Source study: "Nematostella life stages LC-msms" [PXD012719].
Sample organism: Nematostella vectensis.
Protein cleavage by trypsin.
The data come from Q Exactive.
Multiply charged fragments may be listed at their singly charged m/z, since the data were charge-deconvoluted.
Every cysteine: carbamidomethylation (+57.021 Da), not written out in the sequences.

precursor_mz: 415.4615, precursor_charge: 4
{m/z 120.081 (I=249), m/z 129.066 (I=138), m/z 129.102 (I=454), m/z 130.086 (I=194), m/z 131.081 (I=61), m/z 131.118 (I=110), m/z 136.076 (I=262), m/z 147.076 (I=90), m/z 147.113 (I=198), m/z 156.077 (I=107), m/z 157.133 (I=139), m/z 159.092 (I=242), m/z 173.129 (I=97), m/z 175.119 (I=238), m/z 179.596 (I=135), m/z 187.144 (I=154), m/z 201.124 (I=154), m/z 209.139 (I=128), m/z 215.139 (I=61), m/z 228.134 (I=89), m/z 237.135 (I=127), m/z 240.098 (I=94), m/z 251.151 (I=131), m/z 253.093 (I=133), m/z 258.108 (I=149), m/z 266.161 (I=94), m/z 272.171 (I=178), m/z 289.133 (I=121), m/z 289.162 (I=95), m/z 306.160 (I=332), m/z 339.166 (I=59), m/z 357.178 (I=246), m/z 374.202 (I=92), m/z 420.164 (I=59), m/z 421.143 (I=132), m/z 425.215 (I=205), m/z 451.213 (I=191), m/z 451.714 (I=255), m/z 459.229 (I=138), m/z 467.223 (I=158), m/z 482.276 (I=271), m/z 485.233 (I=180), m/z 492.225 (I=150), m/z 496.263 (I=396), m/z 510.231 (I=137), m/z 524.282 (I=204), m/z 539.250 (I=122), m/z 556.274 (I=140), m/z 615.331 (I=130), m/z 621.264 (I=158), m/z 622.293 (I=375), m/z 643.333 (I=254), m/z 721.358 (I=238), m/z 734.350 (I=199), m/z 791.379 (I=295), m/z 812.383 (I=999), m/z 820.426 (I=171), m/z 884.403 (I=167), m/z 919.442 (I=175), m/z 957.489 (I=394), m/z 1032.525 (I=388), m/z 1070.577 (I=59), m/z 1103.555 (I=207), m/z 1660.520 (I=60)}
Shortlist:
* QEVQAALQGHDPTHK, 99%
Molecular formula: C70H111N23O24
Calculated monoisotopic mass: 1657.8172 Da
Precursor error: -0.2 ppm
Cleavages seen: 10 of 14
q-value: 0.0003
Precursor neutral mass: 1657.817 Da
Order not fixed by the main ion series: Q1-E2, H10-D11, P12-H14
Fragment annotation: 129.10 -> y1-H2O, 130.09 -> y1-NH3, 147.11 -> y1, 240.10 -> b2-H2O, 258.11 -> b2, 266.16 -> y2-H2O, 339.17 -> b3-H2O, 357.18 -> b3, 451.21 -> y8-H2O^2, 451.71 -> y8-NH3^2, 467.22 -> b4-H2O, 482.28 -> y4, 485.23 -> b4, 539.25 -> b5-NH3, 556.27 -> b5, 734.35 -> y6, 791.38 -> y7, 919.44 -> y8, 1032.53 -> y9, 1103.56 -> y10